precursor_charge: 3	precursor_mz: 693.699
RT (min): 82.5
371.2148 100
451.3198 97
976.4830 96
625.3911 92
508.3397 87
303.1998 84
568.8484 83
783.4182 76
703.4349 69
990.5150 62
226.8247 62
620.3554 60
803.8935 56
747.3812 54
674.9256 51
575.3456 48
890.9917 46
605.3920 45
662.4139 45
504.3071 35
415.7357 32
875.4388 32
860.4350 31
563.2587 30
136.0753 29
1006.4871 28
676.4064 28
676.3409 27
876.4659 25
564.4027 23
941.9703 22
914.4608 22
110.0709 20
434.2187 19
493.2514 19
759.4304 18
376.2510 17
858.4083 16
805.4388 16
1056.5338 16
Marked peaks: {"376.2510": "b1", "434.2187": "y3", "504.3071": "b3", "563.2587": "y4", "575.3456": "b4", "676.3409": "y5", "747.3812": "y6", "805.4388": "b6", "858.4083": "y7-NH3", "875.4388": "y7", "876.4659": "b7", "976.4830": "y8", "990.5150": "b8"}
Sequences that fit: {"(+304.21)-AAGATT(+27.99)ANITQAIEQMR": "45%", "(+304.21)-AAGAT(+27.99)TANITQAIEQMR": "45%"}
Positional isomers that this scan does not fully resolve.
Neutral mass: 2078.075 Da

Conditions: enzyme=trypsin. Acquired on Orbitrap Fusion Lumos.